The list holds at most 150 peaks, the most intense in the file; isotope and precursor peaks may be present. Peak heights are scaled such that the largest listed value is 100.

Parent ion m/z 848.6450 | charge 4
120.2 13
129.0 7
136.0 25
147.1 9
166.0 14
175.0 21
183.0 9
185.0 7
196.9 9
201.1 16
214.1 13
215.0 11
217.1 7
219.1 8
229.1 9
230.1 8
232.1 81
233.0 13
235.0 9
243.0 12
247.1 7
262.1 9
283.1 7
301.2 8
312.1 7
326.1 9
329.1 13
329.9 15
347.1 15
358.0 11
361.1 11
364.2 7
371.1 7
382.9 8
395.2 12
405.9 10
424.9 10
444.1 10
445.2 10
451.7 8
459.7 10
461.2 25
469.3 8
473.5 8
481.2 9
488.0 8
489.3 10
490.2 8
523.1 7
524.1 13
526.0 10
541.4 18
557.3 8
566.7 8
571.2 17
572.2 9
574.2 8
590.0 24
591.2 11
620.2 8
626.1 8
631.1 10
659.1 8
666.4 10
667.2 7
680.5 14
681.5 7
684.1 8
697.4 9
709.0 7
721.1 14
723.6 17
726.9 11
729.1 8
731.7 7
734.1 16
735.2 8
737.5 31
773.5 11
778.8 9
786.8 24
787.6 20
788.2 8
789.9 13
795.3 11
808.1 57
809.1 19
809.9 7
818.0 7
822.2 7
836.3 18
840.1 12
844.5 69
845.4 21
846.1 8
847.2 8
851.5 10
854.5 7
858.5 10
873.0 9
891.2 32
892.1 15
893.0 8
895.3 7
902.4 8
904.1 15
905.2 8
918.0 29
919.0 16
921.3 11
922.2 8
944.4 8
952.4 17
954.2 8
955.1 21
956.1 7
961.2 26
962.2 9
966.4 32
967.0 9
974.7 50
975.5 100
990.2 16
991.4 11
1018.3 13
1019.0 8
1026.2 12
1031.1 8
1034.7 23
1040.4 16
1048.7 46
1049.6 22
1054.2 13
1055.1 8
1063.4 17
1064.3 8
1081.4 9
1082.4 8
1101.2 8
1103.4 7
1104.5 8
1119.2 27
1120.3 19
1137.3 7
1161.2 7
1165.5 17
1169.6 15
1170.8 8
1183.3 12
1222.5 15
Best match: GRFPLYNLGFGHNVDFNFLEVM(ox)SMENN(deam)GR
Confidence: 98%
Next best: none
Modified residues: oxidation on M22 and deamidation on N27; Chemical formula: C151H219N41O45S2; Mass error: -1.2 ppm; Backbone bonds with an ion: 21 of 28; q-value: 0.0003; Protein's organism: Homo sapiens
Interpreted peaks: {"136.0": "imm. Y", "175.0": "y(1)+", "196.9": "b(2)-NH3+", "214.1": "b(2)+ or y(2)-H2O+", "232.1": "y(2)+", "347.1": "y(3)+", "361.1": "b(3)+ or y(6)++", "461.2": "y(4)+", "481.2": "b(8)++", "571.2": "b(5)+", "572.2": "b(5)+ 13C", "590.0": "y(5)+", "591.2": "y(5)+ 13C", "721.1": "y(6)+", "734.1": "b(6)+", "735.2": "b(6)+ 13C", "737.5": "b(13)++", "786.8": "b(14)++", "808.1": "y(7)+", "809.1": "y(7)+ 13C", "891.2": "b(23)+++", "918.0": "b(16)++", "944.4": "b(8)-NH3+", "955.1": "y(8)+", "956.1": "y(8)+ 13C", "961.2": "b(8)+", "962.2": "b(8)+ 13C", "966.4": "b(17)-NH3++ or b(17)-H2O++", "974.7": "b(17)++", "1018.3": "b(9)+", "1048.7": "b(18)++", "1054.2": "y(9)+", "1055.1": "y(9)+ 13C", "1165.5": "b(10)+", "1169.6": "b(20)++", "1183.3": "y(10)+", "1222.5": "b(11)+"}

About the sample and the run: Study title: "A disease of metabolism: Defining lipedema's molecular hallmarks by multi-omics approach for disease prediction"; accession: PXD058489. Species: Homo sapiens. Experimental condition: run type: fraction series; material: subcutaneous adipose tissue; fraction: gel slice 1. Protease used: trypsin. Note that the instrument was Orbitrap Fusion Lumos. Fragment m/z values are accurate only to about 0.5.